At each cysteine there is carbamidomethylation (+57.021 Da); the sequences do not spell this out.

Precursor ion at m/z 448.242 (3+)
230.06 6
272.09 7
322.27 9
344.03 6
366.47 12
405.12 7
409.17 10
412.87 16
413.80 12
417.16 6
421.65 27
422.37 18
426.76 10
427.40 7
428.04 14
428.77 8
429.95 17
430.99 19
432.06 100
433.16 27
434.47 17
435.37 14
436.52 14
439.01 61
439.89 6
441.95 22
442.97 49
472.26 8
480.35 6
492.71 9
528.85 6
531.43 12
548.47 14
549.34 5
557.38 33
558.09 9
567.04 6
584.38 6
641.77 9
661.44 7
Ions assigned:
- y2 +PR, 272.09
- y3 +H, 409.17
- y4 +A, 480.35
- y5²⁺ +Y, 322.27
- y7²⁺ +ID, 436.52
- y8²⁺ +I, 492.71
- y9²⁺ +E, 557.38
- b2 +TK, 230.06
- b4 +EI, 472.26
- b7²⁺ +IDY, 432.06
- y7-H2O²⁺, 427.40
Assignment: TKEIIDYAHPR
How sure: 99%
Runners-up: none in contention
Mods: none
Calculated monoisotopic mass: 1341.7041 Da
Matched intensity: 32%
Backbone bonds with an ion: 7 of 10
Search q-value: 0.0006
Measured neutral mass: 1341.704 Da

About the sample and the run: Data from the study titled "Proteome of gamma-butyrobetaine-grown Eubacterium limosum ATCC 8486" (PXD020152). Species sampled: Eubacterium limosum. Experimental condition: strain: ATCC 8486; genome: CP019962.1; material: cells; treatment: gamma-butyrobetaine as growth substrate; dose: 50 mM; medium: defined anaerobic low salt medium. enzyme=trypsin. Recorded on Orbitrap Fusion. Fragment m/z values are accurate only to about 0.5.